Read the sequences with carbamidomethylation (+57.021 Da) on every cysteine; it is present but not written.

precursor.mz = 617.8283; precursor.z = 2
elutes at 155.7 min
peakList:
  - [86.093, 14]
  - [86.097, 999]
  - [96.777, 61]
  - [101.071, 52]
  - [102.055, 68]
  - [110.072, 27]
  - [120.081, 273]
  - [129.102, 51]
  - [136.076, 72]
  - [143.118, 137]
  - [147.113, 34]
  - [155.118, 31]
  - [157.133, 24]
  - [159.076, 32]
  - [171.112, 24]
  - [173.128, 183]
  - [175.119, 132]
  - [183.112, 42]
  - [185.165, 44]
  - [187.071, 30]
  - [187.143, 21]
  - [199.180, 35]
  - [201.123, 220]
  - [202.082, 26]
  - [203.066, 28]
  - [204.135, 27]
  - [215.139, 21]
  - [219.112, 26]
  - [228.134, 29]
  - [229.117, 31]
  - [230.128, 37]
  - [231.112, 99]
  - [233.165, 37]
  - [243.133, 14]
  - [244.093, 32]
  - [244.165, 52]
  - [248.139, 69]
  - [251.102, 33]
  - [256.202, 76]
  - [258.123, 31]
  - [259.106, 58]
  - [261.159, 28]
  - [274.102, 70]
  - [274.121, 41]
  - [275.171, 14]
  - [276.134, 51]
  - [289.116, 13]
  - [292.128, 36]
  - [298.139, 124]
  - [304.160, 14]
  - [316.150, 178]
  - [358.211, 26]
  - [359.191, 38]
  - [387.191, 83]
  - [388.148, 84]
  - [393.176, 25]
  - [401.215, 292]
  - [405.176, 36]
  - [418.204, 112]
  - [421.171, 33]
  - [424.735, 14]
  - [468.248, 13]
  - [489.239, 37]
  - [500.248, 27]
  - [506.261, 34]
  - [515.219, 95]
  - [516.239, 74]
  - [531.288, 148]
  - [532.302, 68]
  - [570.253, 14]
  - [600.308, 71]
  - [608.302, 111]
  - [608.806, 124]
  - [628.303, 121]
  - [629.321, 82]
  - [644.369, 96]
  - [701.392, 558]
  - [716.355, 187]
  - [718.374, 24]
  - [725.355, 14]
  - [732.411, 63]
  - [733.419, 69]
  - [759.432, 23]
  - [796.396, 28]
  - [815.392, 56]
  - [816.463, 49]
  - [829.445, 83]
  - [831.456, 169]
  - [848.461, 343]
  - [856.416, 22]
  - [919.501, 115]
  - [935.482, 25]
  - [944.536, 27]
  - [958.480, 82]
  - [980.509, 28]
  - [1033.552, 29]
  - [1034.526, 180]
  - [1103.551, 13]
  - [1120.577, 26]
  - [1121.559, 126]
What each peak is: [(86.097, "Imm-L/I"), (102.055, "Imm-E"), (120.081, "Imm-F"), (143.118, "internal GL-CO"), (159.076, "internal DA-CO"), (171.112, "internal GL"), (173.128, "a2"), (175.119, "y1"), (183.112, "b2-H2O"), (187.071, "internal DA"), (201.123, "b2"), (203.066, "internal SD"), (219.112, "internal AF"), (228.134, "internal IN"), (244.093, "internal NE"), (274.102, "internal SDA"), (276.134, "internal AFG"), (298.139, "b3-H2O"), (304.160, "y2"), (316.150, "b3"), (359.191, "a4"), (387.191, "b4"), (418.204, "y3"), (421.171, "internal SDAF"), (424.735, "y7^2"), (531.288, "y4"), (644.369, "y5"), (701.392, "y6"), (848.461, "y7"), (919.501, "y8"), (1034.526, "y9"), (1103.551, "y10-H2O"), (1121.559, "y10")]
Candidate: LSDAFGLINER [99%]
Calculated monoisotopic mass: 1233.6354 Da | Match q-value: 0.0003 | Precursor neutral mass: 1233.642 Da | Peptide ends: one end was not made by the enzyme | Stretches of unproven order: none

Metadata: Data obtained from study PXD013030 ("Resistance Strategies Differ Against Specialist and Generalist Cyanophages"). Conditions of this sample: organism: Synechococcus; treatment: cyanophage infection. Proteolysis was carried out with trypsin. Instrument used: Q Exactive. Fragmentation used: HCD.